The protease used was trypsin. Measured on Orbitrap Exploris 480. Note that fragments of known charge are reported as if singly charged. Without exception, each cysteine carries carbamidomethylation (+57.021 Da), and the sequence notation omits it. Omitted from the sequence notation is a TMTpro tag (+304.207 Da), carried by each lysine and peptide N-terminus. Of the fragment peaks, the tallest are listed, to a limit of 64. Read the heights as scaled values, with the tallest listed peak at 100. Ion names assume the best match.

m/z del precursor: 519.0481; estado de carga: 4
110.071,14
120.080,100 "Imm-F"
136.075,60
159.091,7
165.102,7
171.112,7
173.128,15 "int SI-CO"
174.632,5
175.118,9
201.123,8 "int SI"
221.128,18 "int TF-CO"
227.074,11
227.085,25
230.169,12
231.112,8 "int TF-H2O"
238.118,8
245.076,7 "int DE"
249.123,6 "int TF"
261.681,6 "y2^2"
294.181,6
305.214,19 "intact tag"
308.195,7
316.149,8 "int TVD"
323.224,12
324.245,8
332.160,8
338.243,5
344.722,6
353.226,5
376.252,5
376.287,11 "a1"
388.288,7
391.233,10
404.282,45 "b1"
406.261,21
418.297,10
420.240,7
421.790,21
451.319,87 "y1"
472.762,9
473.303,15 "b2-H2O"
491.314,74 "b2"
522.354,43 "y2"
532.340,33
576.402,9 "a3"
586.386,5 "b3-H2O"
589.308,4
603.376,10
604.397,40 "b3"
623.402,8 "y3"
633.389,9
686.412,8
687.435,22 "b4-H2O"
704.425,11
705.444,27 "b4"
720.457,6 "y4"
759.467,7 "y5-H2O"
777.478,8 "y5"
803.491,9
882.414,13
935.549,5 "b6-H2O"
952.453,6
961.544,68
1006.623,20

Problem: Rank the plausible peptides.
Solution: VSITFTVDEGPTAK (confidence 0.99)